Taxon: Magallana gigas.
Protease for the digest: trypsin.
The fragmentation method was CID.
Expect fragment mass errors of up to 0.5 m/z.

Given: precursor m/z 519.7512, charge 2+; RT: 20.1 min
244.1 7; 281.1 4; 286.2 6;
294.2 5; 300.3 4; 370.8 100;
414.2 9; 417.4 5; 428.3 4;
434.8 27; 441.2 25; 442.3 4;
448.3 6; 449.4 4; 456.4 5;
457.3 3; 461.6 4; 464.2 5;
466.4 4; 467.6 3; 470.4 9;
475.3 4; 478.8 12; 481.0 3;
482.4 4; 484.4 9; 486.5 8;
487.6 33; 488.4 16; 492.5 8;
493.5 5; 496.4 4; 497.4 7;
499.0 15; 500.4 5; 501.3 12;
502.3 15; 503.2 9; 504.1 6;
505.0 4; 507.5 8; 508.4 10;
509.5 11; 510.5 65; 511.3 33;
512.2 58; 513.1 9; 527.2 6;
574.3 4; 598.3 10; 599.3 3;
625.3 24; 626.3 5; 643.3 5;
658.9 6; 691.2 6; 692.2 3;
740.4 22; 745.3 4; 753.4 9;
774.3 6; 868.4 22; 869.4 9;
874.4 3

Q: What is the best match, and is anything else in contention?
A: VADQIAM[Oxidation]M[Oxidation]K
ID confidence: 0.99

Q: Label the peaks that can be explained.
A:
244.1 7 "unassigned"; 281.1 4 "unassigned"; 286.2 6 "b3";
294.2 5 "y2"; 300.3 4 "unassigned"; 370.8 100 "unassigned";
414.2 9 "b4"; 417.4 5 "unassigned"; 428.3 4 "unassigned";
434.8 27 "y7(2+)"; 441.2 25 "y3"; 442.3 4 "y3 iso1";
448.3 6 "unassigned"; 449.4 4 "unassigned"; 456.4 5 "unassigned";
457.3 3 "unassigned"; 461.6 4 "unassigned"; 464.2 5 "unassigned";
466.4 4 "unassigned"; 467.6 3 "unassigned"; 470.4 9 "y8(2+)";
475.3 4 "unassigned"; 478.8 12 "unassigned"; 481.0 3 "unassigned";
482.4 4 "unassigned"; 484.4 9 "unassigned"; 486.5 8 "unassigned";
487.6 33 "unassigned"; 488.4 16 "unassigned"; 492.5 8 "unassigned";
493.5 5 "unassigned"; 496.4 4 "unassigned"; 497.4 7 "unassigned";
499.0 15 "unassigned"; 500.4 5 "unassigned"; 501.3 12 "unassigned";
502.3 15 "unassigned"; 503.2 9 "unassigned"; 504.1 6 "unassigned";
505.0 4 "unassigned"; 507.5 8 "unassigned"; 508.4 10 "unassigned";
509.5 11 "unassigned"; 510.5 65 "precursor-H2O(2+)"; 511.3 33 "unassigned";
512.2 58 "y4"; 513.1 9 "y4 iso1"; 527.2 6 "b5";
574.3 4 "unassigned"; 598.3 10 "b6"; 599.3 3 "b6 iso1";
625.3 24 "y5"; 626.3 5 "y5 iso1"; 643.3 5 "unassigned";
658.9 6 "unassigned"; 691.2 6 "unassigned"; 692.2 3 "unassigned";
740.4 22 "unassigned"; 745.3 4 "b7"; 753.4 9 "y6";
774.3 6 "unassigned"; 868.4 22 "y7"; 869.4 9 "y7 iso1";
874.4 3 "b8-H2O"

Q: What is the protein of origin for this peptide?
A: Uncharacterized protein (A0A8W8IVL7), residues 392 to 400 (other genes whose proteins hold it: 3).

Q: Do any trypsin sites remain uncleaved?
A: The peptide contains none.